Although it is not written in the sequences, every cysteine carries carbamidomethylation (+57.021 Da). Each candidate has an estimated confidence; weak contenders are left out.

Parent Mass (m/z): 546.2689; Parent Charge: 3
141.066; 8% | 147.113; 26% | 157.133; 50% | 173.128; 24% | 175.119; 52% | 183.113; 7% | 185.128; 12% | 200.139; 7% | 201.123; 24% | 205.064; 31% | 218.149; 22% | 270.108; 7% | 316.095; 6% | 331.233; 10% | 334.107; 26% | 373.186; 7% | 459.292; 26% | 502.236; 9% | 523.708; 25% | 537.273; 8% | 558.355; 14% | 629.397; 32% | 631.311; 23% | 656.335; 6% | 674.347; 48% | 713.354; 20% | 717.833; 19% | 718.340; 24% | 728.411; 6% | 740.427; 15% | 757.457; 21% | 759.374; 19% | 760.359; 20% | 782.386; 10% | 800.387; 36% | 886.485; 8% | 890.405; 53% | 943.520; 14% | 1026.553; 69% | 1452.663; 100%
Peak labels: {"y11": 1452.66, "y1": 175.12, "a2": 157.13, "y5": 674.35, "b7": 800.39, "y11-H2O²⁺ M+1": 718.34, "b6": 713.35, "y11-H2O²⁺": 717.83, "b2": 185.13, "b7-H2O": 782.39, "y5-H2O": 656.34}
Proposed peptide: ALQREDSYEEQIR (good)
Modified residues: none
Mass error: -0.2 ppm
Bond coverage: 5 of 12
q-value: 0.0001
Protein match: Tropomyosin isoforms c/e (lev-11, Q27249)
Organism: Caenorhabditis elegans

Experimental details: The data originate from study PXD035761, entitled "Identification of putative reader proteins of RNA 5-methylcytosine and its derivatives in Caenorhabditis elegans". Sampled organism(s): Caenorhabditis elegans. Sample details: material: whole worm lysate, RNA bait pulldown; time: gravid adult; medium: NGM plates with E. coli HB101. Peptides were generated by digestion with trypsin. MS instrument: Q Exactive. Fragment peaks have been charge-reduced to 1+ wherever their charge could be determined.